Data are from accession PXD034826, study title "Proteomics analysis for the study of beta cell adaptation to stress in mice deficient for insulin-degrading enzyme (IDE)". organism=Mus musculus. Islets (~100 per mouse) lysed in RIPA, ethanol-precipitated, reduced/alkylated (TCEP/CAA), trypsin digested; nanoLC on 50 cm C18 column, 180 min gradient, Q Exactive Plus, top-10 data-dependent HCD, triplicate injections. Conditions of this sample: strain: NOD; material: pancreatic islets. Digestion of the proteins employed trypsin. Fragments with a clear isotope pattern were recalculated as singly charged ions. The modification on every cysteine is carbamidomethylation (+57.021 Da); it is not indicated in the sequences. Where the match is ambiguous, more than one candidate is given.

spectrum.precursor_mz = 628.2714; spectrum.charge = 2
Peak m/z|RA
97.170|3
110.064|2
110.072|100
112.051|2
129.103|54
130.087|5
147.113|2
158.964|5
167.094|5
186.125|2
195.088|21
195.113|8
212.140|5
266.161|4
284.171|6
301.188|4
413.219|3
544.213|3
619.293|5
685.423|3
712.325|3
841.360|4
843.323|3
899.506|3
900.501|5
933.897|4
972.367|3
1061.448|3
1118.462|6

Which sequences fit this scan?
HGGYQ[Deamidated]PSDEHK
Reliability: 99%
Close rivals: none close

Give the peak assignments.
110.072 → imm. H
129.103 → y1-H2O
195.088 → b2
1118.462 → y10
284.171 → y2
130.087 → y1-NH3
167.094 → a2
841.360 → y7
266.161 → y2-H2O
972.367 → b9
544.213 → b5
843.323 → b8
1061.448 → y9
712.325 → y6
147.113 → y1

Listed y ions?
y1, y2, y6, y7, y9 and y10.

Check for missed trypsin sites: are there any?
None were missed.

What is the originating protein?
Creatine kinase B-type (Ckb, Q04447), residues 97 to 107.

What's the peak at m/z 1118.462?
For m/z 1118.462, the assignment is y10: the last 10 residues (GGYQPSDEHK), charge 1+.